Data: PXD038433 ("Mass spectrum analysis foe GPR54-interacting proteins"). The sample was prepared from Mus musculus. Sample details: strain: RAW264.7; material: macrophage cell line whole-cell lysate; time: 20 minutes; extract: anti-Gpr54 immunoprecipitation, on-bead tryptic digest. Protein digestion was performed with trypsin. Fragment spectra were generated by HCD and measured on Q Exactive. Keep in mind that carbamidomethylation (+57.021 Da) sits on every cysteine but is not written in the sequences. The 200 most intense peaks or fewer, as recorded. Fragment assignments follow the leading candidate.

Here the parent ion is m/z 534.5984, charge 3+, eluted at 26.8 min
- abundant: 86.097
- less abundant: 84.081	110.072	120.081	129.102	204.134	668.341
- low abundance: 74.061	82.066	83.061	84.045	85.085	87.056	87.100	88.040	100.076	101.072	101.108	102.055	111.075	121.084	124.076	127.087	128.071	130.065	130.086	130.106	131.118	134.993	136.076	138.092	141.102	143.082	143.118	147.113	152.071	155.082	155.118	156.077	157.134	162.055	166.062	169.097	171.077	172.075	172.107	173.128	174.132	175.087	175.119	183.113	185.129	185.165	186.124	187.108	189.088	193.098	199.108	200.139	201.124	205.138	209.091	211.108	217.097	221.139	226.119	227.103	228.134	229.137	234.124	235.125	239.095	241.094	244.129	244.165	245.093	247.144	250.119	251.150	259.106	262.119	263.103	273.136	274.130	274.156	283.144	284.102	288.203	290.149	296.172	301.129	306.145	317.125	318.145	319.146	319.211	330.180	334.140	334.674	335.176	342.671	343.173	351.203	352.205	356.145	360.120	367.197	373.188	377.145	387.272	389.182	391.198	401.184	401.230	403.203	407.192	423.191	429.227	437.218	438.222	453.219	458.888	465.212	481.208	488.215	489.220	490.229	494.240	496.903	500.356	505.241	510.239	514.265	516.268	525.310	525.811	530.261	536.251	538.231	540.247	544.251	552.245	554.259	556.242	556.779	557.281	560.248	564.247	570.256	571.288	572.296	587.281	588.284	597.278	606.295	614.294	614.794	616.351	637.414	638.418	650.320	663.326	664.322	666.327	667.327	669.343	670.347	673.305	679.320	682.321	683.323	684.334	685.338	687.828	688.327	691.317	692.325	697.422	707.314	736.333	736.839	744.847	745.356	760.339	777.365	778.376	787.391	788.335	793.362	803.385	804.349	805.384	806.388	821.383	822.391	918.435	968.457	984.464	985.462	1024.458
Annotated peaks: 86.10 imm(L/I); 129.10 y1-H2O; 84.08 imm(K-NH3); 120.08 imm(F); 110.07 imm(H); 204.13 y2; 351.20 y3; 684.33 y6; 228.13 b2; 147.11 y1; 130.09 y1-NH3; 234.12 internal NF-CO; 136.08 imm(Y); 211.11 b2-NH3; 186.12 y2-H2O; 87.10 imm(L/I)+i; 200.14 a2; 244.13 internal DK; 571.29 y5; 87.06 imm(N); 262.12 internal NF; 685.34 y6+i; 301.13 internal YH; 342.67 y6^2; 88.04 imm(D); 334.14 internal P(ox)GY; 687.83 y11^2; 614.29 y10^2; 377.15 internal NFD; 984.46 y8; 130.11 y1-H2O+i; 556.78 y9^2; 544.25 internal DKYH; 235.13 internal NF-CO+i; 481.21 internal P(ox)GYF; 691.32 b11-NH3^2; 514.27 y4; 744.85 y12^2; 688.33 y11^2+i; 352.21 y3+i; 736.33 y12-NH3^2; 121.08 imm(F)+i; 187.11 y2-NH3; 74.06 y1^2; 101.11 imm(K); 554.26 y5-NH3; 614.79 y10^2+i; 572.30 y5+i; 85.09 imm(K-NH3)+i; 536.25 b9-NH3^2; 273.14 internal YH-CO; 429.23 internal KYH; 679.32 y11-NH3^2; 407.19 internal DKY; 343.17 y6^2+i; 205.14 y2+i; 229.14 b2+i; 557.28 y9^2+i; 263.10 internal FD; 391.20 b6^2; 985.46 y8+i; 143.08 internal P(ox)G-CO; 111.08 imm(H)+i; 538.23 internal P(ox)GYFG; 496.90 y12^3; 505.24 internal NFDK; 458.89 y11^3; 490.23 b4; 171.08 internal P(ox)G; 736.84 y12-NH3^2+i
Assignment: INFDKYHP(ox)GYFGK
Estimated probability: 70%
Could also be: something else (confidence 30%)